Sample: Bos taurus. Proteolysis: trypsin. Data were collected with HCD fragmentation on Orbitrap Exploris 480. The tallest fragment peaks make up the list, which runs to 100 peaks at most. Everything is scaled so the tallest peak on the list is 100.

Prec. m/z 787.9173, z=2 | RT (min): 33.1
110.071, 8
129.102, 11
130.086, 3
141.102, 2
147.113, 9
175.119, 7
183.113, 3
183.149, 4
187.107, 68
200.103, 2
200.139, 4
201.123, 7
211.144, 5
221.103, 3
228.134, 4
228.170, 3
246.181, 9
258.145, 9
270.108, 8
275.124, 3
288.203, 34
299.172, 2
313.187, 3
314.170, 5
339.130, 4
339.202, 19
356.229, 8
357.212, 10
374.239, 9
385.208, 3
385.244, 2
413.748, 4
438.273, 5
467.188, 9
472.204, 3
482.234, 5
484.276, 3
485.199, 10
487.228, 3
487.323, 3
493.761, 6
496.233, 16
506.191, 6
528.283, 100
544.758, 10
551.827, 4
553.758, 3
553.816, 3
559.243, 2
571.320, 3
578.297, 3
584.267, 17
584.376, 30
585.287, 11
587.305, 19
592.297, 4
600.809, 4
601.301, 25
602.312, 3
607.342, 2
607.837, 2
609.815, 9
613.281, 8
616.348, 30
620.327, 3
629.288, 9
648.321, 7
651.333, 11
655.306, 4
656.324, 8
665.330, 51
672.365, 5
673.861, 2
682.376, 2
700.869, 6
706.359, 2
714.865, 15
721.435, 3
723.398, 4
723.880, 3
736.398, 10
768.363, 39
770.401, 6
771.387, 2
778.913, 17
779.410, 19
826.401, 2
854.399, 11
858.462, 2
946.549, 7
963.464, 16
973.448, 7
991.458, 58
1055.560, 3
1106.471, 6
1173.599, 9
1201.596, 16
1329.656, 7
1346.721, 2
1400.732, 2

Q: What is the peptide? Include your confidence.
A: {"EVDERPQHPLQVK": 0.99}

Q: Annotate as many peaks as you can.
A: b8 991.458, b11++ 665.330, y5 584.376, y10++ 616.348, b10++ 601.301, p-NH3++ 779.410, internal-PLQ 339.202, p-H2O++ 778.913, a8 963.464, b8++ 496.233, b10 1201.596, b12++ 714.865, y1-H2O 129.102, b7 854.399, y3-NH3 357.212, b9++ 544.758, y3 374.239, b5 629.288, y2 246.181, y1 147.113, a10 1173.599, b11-H2O++ 656.324, Imm-H 110.071, y3-H2O 356.229, y8 946.549, b8-H2O 973.448, a2 201.123, b11 1329.656, internal-PLQV 438.273, internal-PL 211.144, internal-QV 228.134, y9++ 551.827, b10-H2O++ 592.297, internal-PL-CO 183.149, y12++ 723.398, internal-QV-CO 200.139, b8-H2O++ 487.228, y1-NH3 130.086, y6 721.435, y4 487.323, y2-H2O 228.170, y11 1346.721, y11++ 673.861, y10-NH3++ 607.837, y10-H2O++ 607.342, a7 826.401

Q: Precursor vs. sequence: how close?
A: With a calculated m/z of 787.9179, the error comes to -0.8 ppm.

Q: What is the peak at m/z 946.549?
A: m/z 946.549 is y8: the last 8 residues (PQHPLQVK), charge 1+.

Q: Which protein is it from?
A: Phosphatidylethanolamine-binding protein 1 (PEBP1, P13696), residues 16 to 28.

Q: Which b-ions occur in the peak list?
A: b5, b7, b8, b9, b10, b11 and b12.